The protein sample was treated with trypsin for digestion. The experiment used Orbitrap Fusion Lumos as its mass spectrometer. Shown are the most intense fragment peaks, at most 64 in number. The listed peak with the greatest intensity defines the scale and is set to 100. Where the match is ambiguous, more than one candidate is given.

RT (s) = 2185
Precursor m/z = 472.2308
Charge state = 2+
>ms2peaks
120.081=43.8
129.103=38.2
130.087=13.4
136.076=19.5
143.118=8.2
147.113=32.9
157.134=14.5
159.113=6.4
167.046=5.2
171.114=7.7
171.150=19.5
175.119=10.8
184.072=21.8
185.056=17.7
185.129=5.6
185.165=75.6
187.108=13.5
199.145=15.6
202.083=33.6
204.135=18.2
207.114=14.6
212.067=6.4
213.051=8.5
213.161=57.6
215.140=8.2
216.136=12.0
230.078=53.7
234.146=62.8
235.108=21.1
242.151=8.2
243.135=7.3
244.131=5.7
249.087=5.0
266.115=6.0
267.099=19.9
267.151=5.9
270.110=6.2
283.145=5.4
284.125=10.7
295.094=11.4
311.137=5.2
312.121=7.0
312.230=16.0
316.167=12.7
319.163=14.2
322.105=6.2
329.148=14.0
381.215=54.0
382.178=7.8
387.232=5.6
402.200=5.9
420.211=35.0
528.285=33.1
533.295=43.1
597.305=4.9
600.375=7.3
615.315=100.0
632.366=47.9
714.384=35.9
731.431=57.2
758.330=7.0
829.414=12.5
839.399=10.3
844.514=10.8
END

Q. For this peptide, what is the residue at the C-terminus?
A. Lysine (K).

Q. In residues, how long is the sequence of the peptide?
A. Residue count: 8.

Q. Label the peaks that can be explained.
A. [(120.081, "immonium F"), (129.103, "y1-H2O"), (130.087, "y1-NH3"), (147.113, "y1"), (159.113, "int(VS-CO)"), (187.108, "int(VS)"), (202.083, "a2"), (207.114, "int(SF-CO)"), (212.067, "b2-H2O"), (213.051, "b2-NH3"), (216.136, "y2-H2O"), (230.078, "b2"), (234.146, "y2"), (235.108, "int(SF)"), (311.137, "b3-H2O"), (312.121, "b3-NH3"), (329.148, "b3"), (381.215, "y3"), (382.178, "int(SFF)"), (528.285, "y4"), (597.305, "y5-H2O"), (615.315, "y5"), (714.384, "y6"), (829.414, "y7")]

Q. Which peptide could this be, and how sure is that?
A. NDVSFFSK, probability 99%

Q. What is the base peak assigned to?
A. That's y5 at m/z 615.315, in other words the last 5 residues (SFFSK), charge 1+.

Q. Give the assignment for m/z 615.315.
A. That peak, m/z 615.315, is y5: the last 5 residues (SFFSK), charge 1+.

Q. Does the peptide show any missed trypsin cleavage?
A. No.